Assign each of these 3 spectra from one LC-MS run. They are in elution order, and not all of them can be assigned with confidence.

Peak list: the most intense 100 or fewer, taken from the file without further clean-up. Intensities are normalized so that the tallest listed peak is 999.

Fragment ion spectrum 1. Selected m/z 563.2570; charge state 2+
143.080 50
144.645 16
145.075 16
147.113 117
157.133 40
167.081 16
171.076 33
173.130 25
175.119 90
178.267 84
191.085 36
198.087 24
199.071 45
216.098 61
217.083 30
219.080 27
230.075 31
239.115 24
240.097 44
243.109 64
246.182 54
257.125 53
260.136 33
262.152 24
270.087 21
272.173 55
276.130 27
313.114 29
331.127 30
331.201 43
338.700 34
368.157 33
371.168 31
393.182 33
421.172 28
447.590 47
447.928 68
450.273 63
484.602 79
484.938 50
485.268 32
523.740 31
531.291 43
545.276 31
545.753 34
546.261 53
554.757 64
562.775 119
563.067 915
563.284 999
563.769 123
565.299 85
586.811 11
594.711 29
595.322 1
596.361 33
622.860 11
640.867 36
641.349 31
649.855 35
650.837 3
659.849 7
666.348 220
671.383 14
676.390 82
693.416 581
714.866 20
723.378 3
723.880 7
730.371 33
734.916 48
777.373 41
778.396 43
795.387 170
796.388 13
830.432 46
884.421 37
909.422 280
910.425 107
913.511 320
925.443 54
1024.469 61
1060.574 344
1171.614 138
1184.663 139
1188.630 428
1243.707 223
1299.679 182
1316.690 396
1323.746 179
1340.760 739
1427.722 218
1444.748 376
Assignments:
mz,ion
666.348,y_6
795.387,y_7
147.113,y_1
565.299,y_5
450.273,y_4
1024.469,y_9
246.182,y_2
199.071,b_2-H2O
777.373,y_7-H2O
217.083,b_2
331.127,b_3
313.114,b_3-H2O
796.388,y_7 isotope
Possible peptides:
1. TN(+0.98)NETDGFVK (confidence 95%)
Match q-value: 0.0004; Order taken from the database: G7-F8

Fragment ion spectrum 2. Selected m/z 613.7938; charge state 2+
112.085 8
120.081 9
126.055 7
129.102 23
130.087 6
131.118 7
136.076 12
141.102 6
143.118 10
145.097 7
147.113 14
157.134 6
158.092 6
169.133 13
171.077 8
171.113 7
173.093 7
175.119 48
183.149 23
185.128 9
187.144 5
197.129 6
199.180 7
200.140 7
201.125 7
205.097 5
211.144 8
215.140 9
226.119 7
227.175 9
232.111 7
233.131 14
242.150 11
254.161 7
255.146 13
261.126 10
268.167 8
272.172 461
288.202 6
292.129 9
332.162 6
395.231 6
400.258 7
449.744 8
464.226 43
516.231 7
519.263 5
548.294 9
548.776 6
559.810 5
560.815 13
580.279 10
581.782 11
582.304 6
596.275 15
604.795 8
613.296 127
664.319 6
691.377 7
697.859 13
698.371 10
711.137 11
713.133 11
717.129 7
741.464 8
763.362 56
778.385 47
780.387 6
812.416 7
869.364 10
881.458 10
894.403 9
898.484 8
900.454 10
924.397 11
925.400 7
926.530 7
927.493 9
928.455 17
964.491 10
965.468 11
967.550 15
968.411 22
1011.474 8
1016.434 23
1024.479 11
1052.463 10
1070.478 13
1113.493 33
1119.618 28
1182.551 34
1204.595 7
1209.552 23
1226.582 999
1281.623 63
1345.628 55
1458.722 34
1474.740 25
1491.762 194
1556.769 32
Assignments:
mz,ion
1226.582,precursor
763.362,b_7
175.119,y_1
464.226,y_4
1113.493,y_10
968.411,y_9-NH3
1024.479,a_10
242.150,b_2
1052.463,b_10
894.403,b_8
604.795,precursor-H2O^2
158.092,y_1-NH3
Possible peptides:
1. LQAELADMTGR with a sodium ion in place of a proton (+21.982 Da) (unlocalised) (confidence 30%)

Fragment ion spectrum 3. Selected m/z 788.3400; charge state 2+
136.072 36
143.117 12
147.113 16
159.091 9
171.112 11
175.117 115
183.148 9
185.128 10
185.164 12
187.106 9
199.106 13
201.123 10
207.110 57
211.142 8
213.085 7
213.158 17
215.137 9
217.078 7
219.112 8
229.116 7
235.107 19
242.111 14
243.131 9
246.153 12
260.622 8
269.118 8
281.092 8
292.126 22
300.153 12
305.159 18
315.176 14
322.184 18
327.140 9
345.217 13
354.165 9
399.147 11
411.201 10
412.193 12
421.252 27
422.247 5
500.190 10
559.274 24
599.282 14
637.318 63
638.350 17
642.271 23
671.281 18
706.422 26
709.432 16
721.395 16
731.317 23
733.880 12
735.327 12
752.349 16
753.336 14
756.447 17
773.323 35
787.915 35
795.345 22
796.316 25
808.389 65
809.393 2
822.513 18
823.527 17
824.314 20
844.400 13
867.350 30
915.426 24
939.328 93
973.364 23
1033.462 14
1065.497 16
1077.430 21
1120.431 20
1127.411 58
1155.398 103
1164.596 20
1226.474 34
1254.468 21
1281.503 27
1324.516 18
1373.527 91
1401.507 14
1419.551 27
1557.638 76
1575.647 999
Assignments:
mz,ion
1575.647,precursor
175.117,y_1
637.318,y_5
207.110,a_2
421.252,y_3
796.316,a_7
292.126,b_3
1254.468,b_11
824.314,b_7
235.107,b_2
671.281,y_11^2
322.184,y_2
305.159,y_2-NH3
752.349,y_6
735.327,y_6-NH3
Possible peptides:
1. SFGFFSEDSEVFR with a sodium ion in place of a proton (+21.982 Da) (unlocalised) (confidence 90%)

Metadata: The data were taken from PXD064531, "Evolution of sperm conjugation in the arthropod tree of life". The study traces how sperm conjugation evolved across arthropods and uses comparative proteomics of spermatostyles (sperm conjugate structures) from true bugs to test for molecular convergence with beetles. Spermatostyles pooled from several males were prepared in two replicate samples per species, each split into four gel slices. Sample details: organism: Cuerna striata; material: spermatostyles (pooled from several males); extract: SDS-PAGE gel slice, in-gel tryptic digest; fraction: gel slice 3. Digestion was done with trypsin. The measurements were made on Orbitrap Fusion Lumos.